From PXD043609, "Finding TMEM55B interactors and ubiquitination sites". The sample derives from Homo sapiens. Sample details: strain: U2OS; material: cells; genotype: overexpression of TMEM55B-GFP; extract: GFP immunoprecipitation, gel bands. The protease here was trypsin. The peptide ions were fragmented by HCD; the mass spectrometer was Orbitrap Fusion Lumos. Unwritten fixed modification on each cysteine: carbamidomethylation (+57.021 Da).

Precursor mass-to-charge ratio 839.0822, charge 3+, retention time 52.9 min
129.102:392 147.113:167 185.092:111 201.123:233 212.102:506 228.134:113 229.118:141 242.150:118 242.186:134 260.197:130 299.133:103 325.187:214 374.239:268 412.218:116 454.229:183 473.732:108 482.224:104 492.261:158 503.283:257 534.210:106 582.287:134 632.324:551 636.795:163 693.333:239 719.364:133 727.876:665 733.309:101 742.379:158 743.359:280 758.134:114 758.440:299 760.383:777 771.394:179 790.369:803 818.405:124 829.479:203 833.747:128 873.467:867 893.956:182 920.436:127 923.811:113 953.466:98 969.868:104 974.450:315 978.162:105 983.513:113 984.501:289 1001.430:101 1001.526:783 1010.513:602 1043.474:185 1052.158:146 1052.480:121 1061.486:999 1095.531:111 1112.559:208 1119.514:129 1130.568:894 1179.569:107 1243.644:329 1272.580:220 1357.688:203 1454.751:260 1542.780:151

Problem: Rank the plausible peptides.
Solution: LKNCGCLGASPNLEQLQEENLK 0.99

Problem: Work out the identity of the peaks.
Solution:
147.11,y1
260.20,y2
374.24,y3
503.28,y4
632.32,y5
760.38,y6
873.47,y7
1001.53,y8
1130.57,y9
1243.64,y10
1357.69,y11
1454.75,y12
727.88,y12 2+
771.39,y13 2+
242.19,b2
733.31,b6
974.45,b9
1061.49,b10
1272.58,b12
636.80,b12 2+
693.33,b13 2+
129.10,y1-H2O
742.38,y6-H2O
743.36,y6-NH3
983.51,y8-H2O
984.50,y8-NH3
492.26,y8-H2O 2+
1112.56,y9-H2O
719.36,y12-NH3 2+
1043.47,b10-H2O
1119.51,b20-H2O 2+
185.09,int. SP
212.10,int. PN
228.13,int. NL
242.15,int. QL
299.13,int. SPN
325.19,int. PNL
412.22,int. SPNL
454.23,int. PNLE
582.29,int. PNLEQ